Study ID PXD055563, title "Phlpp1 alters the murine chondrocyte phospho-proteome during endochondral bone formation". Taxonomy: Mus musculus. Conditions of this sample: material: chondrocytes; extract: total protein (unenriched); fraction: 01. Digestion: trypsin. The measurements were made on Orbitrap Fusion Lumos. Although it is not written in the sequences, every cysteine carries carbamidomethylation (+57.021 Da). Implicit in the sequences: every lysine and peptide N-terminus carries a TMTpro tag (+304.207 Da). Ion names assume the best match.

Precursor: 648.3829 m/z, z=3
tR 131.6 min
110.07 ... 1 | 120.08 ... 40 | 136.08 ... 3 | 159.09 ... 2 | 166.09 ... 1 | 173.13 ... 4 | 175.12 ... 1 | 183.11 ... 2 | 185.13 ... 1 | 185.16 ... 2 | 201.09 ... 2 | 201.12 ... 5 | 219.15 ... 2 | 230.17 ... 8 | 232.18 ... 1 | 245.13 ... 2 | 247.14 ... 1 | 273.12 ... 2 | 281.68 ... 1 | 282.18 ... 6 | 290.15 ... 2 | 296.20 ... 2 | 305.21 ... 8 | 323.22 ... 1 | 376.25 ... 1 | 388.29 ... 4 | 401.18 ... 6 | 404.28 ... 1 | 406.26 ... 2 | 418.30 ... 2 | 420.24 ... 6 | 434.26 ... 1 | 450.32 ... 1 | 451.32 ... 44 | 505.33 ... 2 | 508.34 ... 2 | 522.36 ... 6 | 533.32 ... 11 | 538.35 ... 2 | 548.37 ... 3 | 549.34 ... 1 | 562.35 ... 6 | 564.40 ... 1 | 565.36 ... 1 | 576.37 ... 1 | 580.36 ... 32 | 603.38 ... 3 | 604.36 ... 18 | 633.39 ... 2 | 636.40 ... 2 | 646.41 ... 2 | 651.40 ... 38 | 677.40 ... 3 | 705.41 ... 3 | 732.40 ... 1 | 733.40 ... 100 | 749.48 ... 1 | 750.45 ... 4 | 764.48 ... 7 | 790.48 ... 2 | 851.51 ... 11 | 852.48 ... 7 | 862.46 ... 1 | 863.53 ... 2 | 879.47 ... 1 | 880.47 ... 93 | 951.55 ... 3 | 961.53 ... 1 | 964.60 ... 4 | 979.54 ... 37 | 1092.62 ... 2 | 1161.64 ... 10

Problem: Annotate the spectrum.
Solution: 451.32: y1 +K | 580.36: y2 +E | 651.40: y3 +A | 764.48: y4 +L | 851.51: y5 +S | 964.60: y6 +I | 420.24: b1 +D | 533.32: b2 +L | 604.36: b3 +A | 733.40: b4 +E | 880.47: b5 +F | 979.54: b6 +V | 1092.62: b7 +I | 562.35: y2-H2O | 281.68: y2-H2O^2 | 633.39: y3-H2O | 862.46: b5-H2O | 961.53: b6-H2O | 1161.64: b8-H2O | 505.33: a2 | 576.37: a3 | 705.41: a4 | 852.48: a5 | 951.55: a6 | 173.13: internal IS-CO | 183.11: internal IS-H2O | 185.13: internal LA | 201.09: internal AE | 201.12: internal IS | 219.15: internal FV-CO | 247.14: internal FV | 120.08: immonium F | 305.21: intact tag

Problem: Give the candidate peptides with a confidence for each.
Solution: DLAEFVISLAEK
Match confidence: confident

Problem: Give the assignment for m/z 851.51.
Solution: At m/z 851.51: y5, corresponding to the last 5 residues (SLAEK), charge 1+.

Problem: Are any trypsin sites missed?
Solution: Missed cleavages: none.

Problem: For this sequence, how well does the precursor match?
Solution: The calculated m/z equals 648.3830; accordingly, the error equals -0.2 ppm.

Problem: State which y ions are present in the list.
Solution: y1, y2, y3, y4, y5 and y6.